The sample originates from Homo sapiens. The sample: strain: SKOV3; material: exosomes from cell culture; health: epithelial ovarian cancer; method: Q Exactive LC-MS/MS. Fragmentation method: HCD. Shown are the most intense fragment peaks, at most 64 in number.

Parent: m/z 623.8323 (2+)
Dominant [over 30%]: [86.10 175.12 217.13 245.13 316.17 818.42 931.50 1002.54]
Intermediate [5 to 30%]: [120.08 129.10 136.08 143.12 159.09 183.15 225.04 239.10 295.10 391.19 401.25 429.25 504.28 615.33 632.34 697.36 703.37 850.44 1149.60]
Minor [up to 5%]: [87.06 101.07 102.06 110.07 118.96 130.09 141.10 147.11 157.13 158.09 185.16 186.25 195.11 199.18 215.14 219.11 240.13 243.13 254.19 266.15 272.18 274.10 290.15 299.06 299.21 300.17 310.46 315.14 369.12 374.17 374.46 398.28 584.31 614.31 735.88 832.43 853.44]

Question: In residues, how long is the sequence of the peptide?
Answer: Its length is 10 residues.

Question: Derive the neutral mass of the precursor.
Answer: The calculation (m/z − 1.00728) × 2 returns 1245.650 Da.

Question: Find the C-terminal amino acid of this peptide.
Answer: R, arginine.

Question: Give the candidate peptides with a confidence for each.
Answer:
1. PFAIWQITDR, 99%

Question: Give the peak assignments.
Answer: 316.17 [b3]; 217.13 [a2]; 818.42 [y6]; 1002.54 [y8]; 245.13 [b2]; 86.10 [imm. L/I]; 175.12 [y1]; 931.50 [y7]; 632.34 [y5]; 120.08 [imm. F]; 1149.60 [y9]; 401.25 [a4]; 429.25 [b4]; 504.28 [y4]; 615.33 [b5]; 391.19 [y3]; 159.09 [imm. W]; 215.14 [int(IT)]; 158.09 [y1-17]; 219.11 [int(FA)]; 315.14 [int(WQ)]; 101.07 [imm. Q]; 374.17 [y3-17]; 290.15 [y2]; 272.18 [int(IW-28)]; 300.17 [int(IW)]

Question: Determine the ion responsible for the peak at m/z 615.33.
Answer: That's b5 at m/z 615.33, in other words the first 5 residues (PFAIW), charge 1+.

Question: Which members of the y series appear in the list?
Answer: y1, y2, y3, y4, y5, y6, y7, y8 and y9.

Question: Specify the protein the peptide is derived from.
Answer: Collagen alpha-1(XII) chain (COL12A1, Q99715), residues 2593 to 2602.